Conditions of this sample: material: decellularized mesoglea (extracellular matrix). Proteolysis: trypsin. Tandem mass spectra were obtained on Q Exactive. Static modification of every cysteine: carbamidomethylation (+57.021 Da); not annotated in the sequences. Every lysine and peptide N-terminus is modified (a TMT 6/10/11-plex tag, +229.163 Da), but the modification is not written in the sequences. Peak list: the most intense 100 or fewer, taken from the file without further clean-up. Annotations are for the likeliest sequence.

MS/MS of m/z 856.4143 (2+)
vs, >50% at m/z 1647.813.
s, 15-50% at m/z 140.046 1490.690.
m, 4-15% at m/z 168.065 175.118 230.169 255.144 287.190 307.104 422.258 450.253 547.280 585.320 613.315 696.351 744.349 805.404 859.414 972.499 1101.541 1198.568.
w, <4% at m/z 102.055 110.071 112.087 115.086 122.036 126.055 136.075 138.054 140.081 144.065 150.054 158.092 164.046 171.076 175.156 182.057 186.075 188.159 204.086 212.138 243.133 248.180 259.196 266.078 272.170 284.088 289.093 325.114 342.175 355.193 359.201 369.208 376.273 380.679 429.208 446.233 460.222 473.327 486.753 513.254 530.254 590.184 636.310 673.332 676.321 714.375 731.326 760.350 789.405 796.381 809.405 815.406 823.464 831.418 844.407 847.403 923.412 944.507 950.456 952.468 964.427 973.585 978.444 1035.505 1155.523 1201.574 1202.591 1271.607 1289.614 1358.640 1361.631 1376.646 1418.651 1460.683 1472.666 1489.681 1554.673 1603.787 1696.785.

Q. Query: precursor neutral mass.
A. 1710.814 Da, where the mass equals 2 times (m/z − 1.00728).

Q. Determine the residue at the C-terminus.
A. That is arginine (R).

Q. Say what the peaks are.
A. 102.06 = imm(E), 112.09 = imm(R-NH3), 136.08 = imm(Y), 158.09 = y1-NH3, 175.12 = y1, 230.17 = cleaved tag, 255.14 = y2-NH3, 259.20 = a1, 272.17 = y2, 287.19 = b1, 342.18 = y3-NH3, 359.20 = y3, 422.26 = a2, 429.21 = y4-NH3, 446.23 = y4, 450.25 = b2, 530.25 = y5-NH3, 547.28 = y5, 585.32 = a3, 613.32 = b3, 676.32 = y6, 696.35 = b4-CH4SO, 760.35 = b4, 789.41 = y7, 847.40 = p-H2O++, 859.41 = b5-CH4SO, 923.41 = b5, 952.47 = y8, 972.50 = b6-CH4SO, 1035.51 = y9-CH4SO, 1101.54 = b7-CH4SO, 1198.57 = y10-CH4SO, 1202.59 = b8-CH4SO, 1289.61 = b9-CH4SO, 1361.63 = y11-CH4SO, 1376.65 = b10-CH4SO

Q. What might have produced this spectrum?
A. GYYM(+15.99)YIETSSPR (confidence 0.99)

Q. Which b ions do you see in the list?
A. b1, b2, b3, b4 and b5.

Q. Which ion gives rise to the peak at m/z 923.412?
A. That's b5 at m/z 923.412, in other words the first 5 residues (GYYMY), charge 1+.